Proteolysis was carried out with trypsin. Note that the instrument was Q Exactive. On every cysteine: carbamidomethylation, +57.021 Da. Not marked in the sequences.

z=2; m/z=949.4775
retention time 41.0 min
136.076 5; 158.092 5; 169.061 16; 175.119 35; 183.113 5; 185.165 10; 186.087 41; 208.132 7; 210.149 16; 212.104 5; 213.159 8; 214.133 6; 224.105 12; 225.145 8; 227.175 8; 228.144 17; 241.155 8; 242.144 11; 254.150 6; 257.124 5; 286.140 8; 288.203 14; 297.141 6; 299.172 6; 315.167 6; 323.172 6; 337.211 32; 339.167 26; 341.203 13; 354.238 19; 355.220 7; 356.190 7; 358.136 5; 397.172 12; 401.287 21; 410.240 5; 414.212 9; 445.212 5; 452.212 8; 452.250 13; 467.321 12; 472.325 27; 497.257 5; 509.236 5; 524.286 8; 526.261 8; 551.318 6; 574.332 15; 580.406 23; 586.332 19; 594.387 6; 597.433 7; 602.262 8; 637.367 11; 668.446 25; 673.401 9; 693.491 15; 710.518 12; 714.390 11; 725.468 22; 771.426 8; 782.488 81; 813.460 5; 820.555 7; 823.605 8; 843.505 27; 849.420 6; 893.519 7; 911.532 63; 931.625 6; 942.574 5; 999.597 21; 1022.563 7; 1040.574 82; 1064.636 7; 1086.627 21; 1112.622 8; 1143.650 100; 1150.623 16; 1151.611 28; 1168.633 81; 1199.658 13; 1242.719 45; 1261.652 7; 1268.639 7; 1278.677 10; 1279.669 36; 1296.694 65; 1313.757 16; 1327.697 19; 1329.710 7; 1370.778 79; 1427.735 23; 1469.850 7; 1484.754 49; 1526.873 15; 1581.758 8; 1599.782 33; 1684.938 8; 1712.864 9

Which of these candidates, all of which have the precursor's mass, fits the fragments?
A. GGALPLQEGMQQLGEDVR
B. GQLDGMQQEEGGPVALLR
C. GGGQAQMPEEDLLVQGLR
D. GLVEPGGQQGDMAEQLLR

The answer is B, GQLDGMQQEEGGPVALLR. b and y ions with a match: 6 for A, 18 for B, 2 for C and 3 for D.

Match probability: 99%
Annotation:
ion	m/z
y1+	175.12
y2+	288.20
y3+	401.29
y4+	472.33
y6+	668.45
y7+	725.47
y8+	782.49
y9+	911.53
y10+	1040.57
y11+	1168.63
y12+	1296.69
y13+	1427.74
y14+	1484.75
y15+	1599.78
y16+	1712.86
b2+	186.09
b3+	299.17
b6+	602.26
y9-H2O+	893.52
y10-H2O+	1022.56
y11-H2O+	1150.62
y11-NH3+	1151.61
y12-H2O+	1278.68
y12-NH3+	1279.67
y15-H2O+	1581.76
b2-NH3+	169.06
b4-NH3+	397.17
a2+	158.09
int. GGP	212.10
int. LL	227.18
int. GPV	254.15
int. QQ	257.12
int. LDG	286.14